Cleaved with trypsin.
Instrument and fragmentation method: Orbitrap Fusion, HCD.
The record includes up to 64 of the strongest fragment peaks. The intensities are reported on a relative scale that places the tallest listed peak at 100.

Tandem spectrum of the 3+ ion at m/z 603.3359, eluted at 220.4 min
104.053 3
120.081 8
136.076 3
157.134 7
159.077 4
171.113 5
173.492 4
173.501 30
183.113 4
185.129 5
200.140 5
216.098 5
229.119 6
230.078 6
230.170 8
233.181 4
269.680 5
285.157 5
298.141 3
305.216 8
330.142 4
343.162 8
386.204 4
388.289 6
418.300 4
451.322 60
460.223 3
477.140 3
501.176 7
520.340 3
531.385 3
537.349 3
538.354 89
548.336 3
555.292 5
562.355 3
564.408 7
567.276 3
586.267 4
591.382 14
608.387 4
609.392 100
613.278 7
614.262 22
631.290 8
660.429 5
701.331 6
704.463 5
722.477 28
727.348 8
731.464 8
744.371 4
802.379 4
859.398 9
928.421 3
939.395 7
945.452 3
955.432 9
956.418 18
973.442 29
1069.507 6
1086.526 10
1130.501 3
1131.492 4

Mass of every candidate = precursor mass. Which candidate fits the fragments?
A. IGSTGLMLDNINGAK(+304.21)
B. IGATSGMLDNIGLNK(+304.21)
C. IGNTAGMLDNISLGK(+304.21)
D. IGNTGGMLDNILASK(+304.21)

D
b and y ion matches: 2 for A, 2 for B, 4 for C and 13 for D.

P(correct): 99%
Matched peaks: 609.392 is y3 | 538.354 is y2 | 451.322 is y1 | 973.442 is b10 | 722.477 is y4 | 614.262 is b7-NH3 | 956.418 is b10-NH3 | 591.382 is y3-H2O | 1086.526 is b11 | 859.398 is b9 | 955.432 is b10-H2O | 727.348 is b8-NH3 | 305.216 is intact tag | 343.162 is LDN internal | 631.290 is b7 | 613.278 is b7-H2O | 157.134 is LA-CO internal | 1069.507 is b11-NH3 | 229.119 is LD internal | 230.078 is DN internal | 285.157 is b3 | 269.680 is y2++ | 704.463 is y4-H2O | 216.098 is NT internal | 171.113 is b2 | 185.129 is LA internal | 744.371 is b8 | 386.204 is b4 | 159.077 is TG internal | 330.142 is GNTG internal | 104.053 is immonium M | 520.340 is y2-H2O | 945.452 is a10